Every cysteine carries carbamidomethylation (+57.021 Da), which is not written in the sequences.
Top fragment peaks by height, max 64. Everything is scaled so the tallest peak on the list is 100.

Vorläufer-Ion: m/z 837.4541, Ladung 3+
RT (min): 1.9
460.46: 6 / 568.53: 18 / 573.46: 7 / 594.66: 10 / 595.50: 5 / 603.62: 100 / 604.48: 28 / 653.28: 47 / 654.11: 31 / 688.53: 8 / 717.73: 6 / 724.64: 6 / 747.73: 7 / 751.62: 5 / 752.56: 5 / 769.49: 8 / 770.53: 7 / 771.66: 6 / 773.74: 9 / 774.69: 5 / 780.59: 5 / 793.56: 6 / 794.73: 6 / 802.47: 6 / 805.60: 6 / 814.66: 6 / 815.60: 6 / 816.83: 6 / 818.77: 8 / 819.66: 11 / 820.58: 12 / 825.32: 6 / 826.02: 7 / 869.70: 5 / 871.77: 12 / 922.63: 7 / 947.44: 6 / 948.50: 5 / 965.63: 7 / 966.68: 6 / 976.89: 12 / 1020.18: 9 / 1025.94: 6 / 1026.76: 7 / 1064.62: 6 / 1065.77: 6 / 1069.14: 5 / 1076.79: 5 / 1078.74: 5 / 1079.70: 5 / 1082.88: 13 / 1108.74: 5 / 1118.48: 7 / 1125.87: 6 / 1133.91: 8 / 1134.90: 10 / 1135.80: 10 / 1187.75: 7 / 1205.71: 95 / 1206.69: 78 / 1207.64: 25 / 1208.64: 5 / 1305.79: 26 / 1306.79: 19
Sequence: LQE[Methyl]SSPLPVLGAVPWSFDLIATR (probable)
Modified residues: methylation on E3 | Chemical formula: C117H184N28O33 | Measured neutral mass: 2509.340 Da | Stretches of unproven order: L1-S4, P6-L7, P8-V9, A12-V13, S16-D18, A21-R23
Identified fragments:
460.46: y(4)
573.46: y(5)
922.63: y(8)
1108.74: y(9)
1205.71: y(10)
773.74: y(14)(2+)
871.77: y(16)(2+)
976.89: y(18)(2+)
1020.18: y(19)(2+)
769.49: b(7)
965.63: b(9)
1078.74: b(10)
568.53: b(11)(2+)
1305.79: b(13)
1082.88: b(20)(2+)
1187.75: y(10)-18
603.62: y(10)(2+) or b(12)(2+)
653.28: y(11)(2+) or b(13)(2+)
688.53: y(6) or y(12)(2+)
1306.79: b(13) M+1

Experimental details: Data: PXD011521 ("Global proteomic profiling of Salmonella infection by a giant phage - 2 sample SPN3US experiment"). Proteolysis was carried out with trypsin. Spectra from LTQ Orbitrap Velos. MS2 resolution: low (0.5 m/z tolerance).